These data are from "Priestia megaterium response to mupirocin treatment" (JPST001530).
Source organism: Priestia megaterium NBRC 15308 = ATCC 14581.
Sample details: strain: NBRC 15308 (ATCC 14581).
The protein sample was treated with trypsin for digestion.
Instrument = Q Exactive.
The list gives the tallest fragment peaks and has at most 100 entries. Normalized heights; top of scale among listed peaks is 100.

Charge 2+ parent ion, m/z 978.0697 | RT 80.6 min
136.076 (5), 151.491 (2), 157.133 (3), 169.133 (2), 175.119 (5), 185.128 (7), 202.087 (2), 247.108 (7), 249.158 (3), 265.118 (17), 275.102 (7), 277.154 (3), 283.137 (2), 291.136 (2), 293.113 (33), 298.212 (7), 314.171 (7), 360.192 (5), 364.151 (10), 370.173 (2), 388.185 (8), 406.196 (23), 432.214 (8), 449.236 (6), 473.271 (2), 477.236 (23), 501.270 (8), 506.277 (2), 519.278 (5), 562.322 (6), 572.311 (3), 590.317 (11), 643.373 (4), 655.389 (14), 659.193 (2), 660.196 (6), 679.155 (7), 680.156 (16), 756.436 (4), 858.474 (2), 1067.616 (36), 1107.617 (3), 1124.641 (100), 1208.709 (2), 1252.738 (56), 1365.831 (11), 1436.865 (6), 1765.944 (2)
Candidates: {"EYIIAIKGPLTTPVGGGIR": 0.70, "EYLIAIKGPLTTPVGGGIR": 0.30}
Leucine and isoleucine cannot be told apart here.
Measured neutral mass: 1954.125 Da
Annotated peaks for the first candidate: 136.08 (immonium Y), 157.13 (int. IA-CO), 175.12 (y1), 185.13 (int. IA), 249.16 (int. YI-CO), 265.12 (a2), 275.10 (b2-H2O), 277.15 (int. YI), 293.11 (b2), 298.21 (int. IIA), 388.19 (b3-H2O), 406.20 (b3), 501.27 (b4-H2O), 519.28 (b4), 562.32 (a5), 572.31 (b5-H2O), 590.32 (b5), 655.39 (y7), 756.44 (y8), 1067.62 (y11), 1107.62 (y12-NH3), 1124.64 (y12), 1252.74 (y13), 1365.83 (y14), 1436.87 (y15)